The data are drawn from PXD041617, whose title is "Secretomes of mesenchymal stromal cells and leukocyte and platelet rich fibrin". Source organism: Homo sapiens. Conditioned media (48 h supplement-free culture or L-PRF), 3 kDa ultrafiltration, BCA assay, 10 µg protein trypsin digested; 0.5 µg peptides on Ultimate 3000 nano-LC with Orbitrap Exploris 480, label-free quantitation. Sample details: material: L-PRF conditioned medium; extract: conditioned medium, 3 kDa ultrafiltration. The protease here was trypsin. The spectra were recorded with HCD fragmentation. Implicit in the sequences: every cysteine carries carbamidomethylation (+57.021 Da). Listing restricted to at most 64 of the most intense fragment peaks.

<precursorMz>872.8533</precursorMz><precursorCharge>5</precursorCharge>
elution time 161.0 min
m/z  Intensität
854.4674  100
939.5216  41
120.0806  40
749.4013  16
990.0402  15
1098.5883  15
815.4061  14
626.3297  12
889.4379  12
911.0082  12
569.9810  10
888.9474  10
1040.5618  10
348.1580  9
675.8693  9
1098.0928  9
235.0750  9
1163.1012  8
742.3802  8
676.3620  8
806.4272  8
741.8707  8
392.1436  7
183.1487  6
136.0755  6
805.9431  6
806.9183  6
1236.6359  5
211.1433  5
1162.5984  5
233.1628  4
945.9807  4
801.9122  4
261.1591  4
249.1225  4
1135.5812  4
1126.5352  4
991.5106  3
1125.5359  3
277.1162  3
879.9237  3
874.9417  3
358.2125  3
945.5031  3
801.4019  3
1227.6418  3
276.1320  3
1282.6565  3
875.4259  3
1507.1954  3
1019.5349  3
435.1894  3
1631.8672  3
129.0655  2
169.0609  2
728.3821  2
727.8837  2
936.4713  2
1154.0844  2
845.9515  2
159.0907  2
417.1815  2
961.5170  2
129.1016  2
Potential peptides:
#1 M(ox)SLSSFSVNRPFLFFIFEDTTGLPLFVGSVRNPNPSAPR	0.99
Modifications: oxidation on M1 | Molecular formula: C201H303N51O56S | Calculated monoisotopic mass: 4359.2150 Da | Intensity explained: 80% | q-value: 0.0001 | Source protein: Alpha-2-antiplasmin (SERPINF2, P08697) | Protein's organism: Homo sapiens | Measured neutral mass: 4359.230 Da
Peak labels: 854.4674 y(16)++ | 939.5216 y(18)++ | 120.0806 immonium F | 749.4013 y(14)++ | 990.0402 y(19)++ | 1098.5883 y(21)++ iso1 | 815.4061 b(14)++ | 626.3297 y(12)++ | 911.0082 y(17)++ | 569.9810 y(16)+++ | 888.9474 b(15)++ | 1040.5618 y(20)++ | 348.1580 b(3)+ | 675.8693 y(13)++ | 1098.0928 y(21)++ | 235.0750 b(2)+ | 1163.1012 y(22)++ iso1 | 741.8707 b(13)++ | 392.1436 FED internal | 183.1487 LP-CO internal | 805.9431 y(15)++ | 211.1433 LP internal | 1162.5984 y(22)++ | 233.1628 FL-CO internal | 261.1591 FL internal | 249.1225 FE-CO internal | 1126.5352 b(10)+ iso1 | 991.5106 y(9)-NH3+ | 1125.5359 b(10)+ | 277.1162 FE internal | 879.9237 b(15)-H2O++ | 358.2125 PFL internal | 1227.6418 y(23)-NH3++ | 435.1894 b(4)+ | 936.4713 b(16)-H2O++ | 1154.0844 y(22)-NH3++ | 845.9515 y(16)-NH3++ | 417.1815 b(4)-H2O+